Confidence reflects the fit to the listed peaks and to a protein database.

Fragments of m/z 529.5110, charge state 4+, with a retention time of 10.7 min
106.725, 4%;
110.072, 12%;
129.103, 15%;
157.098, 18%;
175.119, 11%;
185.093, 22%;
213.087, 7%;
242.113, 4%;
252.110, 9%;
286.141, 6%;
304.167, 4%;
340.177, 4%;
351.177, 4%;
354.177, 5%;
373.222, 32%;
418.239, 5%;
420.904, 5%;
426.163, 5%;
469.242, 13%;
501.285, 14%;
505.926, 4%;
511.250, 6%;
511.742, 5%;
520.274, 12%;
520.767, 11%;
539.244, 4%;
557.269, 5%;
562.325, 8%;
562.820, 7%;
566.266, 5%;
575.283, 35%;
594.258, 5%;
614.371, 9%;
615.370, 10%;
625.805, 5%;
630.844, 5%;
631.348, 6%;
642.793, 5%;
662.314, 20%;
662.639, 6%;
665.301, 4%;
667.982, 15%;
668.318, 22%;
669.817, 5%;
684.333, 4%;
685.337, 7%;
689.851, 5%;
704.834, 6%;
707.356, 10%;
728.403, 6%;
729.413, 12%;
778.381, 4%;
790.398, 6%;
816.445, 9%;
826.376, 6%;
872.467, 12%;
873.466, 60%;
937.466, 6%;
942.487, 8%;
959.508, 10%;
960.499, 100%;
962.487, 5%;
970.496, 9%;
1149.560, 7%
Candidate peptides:
  LGGHVNEASTPDFKEDDRK: 0.99
Mods: none
Monoisotopic mass: 2114.0029 Da
Share of listed intensity explained: 30%
From protein: NADH oxidase (DEACI_0915, A0A8S0VW01)
Residues: 435-453
Measured neutral mass: 2114.015 Da
Order not shown by the fragments: G2-V5, N6-E7, P11-D12, E15-D16, D17-K19
Marked peaks: 110.07 H immonium; 129.10 y1-H2O+; 252.11 GGH internal; 286.14 STP internal; 351.18 HVN internal; 354.18 b7++; 418.24 y3+; 469.24 y7++; 566.27 y9-H2O++; 575.28 y9++; 625.81 y10++; 662.31 y5+; 667.98 y18+++; 668.32 y18+++ iso1; 704.83 y12++; 707.36 b7+; 778.38 b8+; 790.40 y6+; 826.38 y14++; 937.47 y7+; 1149.56 y9+

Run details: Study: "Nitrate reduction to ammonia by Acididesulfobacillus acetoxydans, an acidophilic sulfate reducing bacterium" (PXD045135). Sample organism: Acididesulfobacillus acetoxydans. Sample details: strain: DSM 29876; material: cells; medium: anoxic basal medium with glycerol and yeast extract; time: mid-exponential phase; treatment: sulfate as electron acceptor (20 mM sulfate). Proteins were cut into peptides with trypsin. These are HCD spectra acquired on Orbitrap Exploris 480.